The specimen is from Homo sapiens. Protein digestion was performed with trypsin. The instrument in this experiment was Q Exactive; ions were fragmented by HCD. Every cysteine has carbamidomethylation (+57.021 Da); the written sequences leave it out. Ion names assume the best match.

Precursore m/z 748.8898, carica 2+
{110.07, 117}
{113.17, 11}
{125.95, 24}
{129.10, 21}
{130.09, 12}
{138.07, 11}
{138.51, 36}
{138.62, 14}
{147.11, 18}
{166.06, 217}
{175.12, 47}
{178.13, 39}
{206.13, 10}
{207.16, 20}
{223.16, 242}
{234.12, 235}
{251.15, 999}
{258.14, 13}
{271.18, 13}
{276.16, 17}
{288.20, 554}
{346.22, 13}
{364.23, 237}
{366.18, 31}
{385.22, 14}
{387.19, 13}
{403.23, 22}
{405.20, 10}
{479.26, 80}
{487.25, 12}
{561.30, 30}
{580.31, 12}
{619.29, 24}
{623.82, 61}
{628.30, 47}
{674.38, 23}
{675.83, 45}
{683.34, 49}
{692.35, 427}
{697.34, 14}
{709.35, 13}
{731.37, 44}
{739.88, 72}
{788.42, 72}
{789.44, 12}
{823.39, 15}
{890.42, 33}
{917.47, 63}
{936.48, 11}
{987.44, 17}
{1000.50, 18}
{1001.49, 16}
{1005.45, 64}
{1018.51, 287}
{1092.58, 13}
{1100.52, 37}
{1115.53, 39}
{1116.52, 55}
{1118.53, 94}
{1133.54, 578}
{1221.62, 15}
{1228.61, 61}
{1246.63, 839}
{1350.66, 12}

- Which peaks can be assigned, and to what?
  m/z 110.07: imm H
m/z 129.10: y1-18
m/z 130.09: y1-17
m/z 147.11: y1
m/z 223.16: a2
m/z 251.15: b2
m/z 258.14: y2-18
m/z 276.16: y2
m/z 346.22: b3-18
m/z 364.23: b3
m/z 366.18: HID internal
m/z 387.19: y3-18
m/z 405.20: y3
m/z 479.26: b4
m/z 561.30: y4
m/z 580.31: b5
m/z 623.82: y10(2+)
m/z 674.38: y5
m/z 675.83: b11(2+)
m/z 683.34: y11-18(2+)
m/z 692.35: y11(2+)
m/z 709.35: b6
m/z 739.88: p-18(2+)
m/z 788.42: y6
m/z 823.39: b7
m/z 917.47: y7
m/z 936.48: b8
m/z 1000.50: y8-18
m/z 1001.49: y8-17
m/z 1018.51: y8
m/z 1092.58: b9
m/z 1115.53: y9-18
m/z 1116.52: y9-17
m/z 1133.54: y9
m/z 1221.62: b10
m/z 1228.61: y10-18
m/z 1246.63: y10
m/z 1350.66: b11

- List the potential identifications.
  1. LHIDTENLREEK, confident, 99%

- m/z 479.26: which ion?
  The identity of the m/z 479.26 peak is b4: the first 4 residues (LHID), charge 1+.

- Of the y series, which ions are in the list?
  y1, y2, y3, y4, y5, y6, y7, y8, y9, y10 and y11.